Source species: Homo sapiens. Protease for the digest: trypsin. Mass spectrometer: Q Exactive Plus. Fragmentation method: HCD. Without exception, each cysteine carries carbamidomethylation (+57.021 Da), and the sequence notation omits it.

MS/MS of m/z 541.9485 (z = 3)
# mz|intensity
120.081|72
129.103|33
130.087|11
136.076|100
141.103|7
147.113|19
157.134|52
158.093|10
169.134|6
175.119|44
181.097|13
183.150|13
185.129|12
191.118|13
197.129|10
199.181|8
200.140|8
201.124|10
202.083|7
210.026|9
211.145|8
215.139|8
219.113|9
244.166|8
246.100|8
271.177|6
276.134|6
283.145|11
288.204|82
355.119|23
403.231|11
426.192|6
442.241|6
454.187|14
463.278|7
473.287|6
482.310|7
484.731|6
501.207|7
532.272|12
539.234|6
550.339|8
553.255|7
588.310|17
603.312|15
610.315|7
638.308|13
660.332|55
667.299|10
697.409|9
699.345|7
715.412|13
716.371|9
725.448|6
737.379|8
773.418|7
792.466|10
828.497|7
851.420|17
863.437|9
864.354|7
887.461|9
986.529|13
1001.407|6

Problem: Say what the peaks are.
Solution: 175.119 y1 | 288.204 y2 | 403.231 y3 | 532.272 y4 | 603.312 y5 | 660.332 y6 | 773.418 y7 | 887.461 y8 | 986.529 y9 | 185.129 b2 | 638.308 b6 | 737.379 b7 | 851.420 b8 | 158.093 y1-NH3 | 271.177 y2-NH3 | 157.134 a2 | 610.315 a6 | 355.119 internal GCH | 454.187 internal GCHV

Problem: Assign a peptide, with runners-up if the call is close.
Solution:
#1 AIGCHVVNIGAEDLR [0.99]

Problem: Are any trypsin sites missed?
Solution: Missed cleavages: none.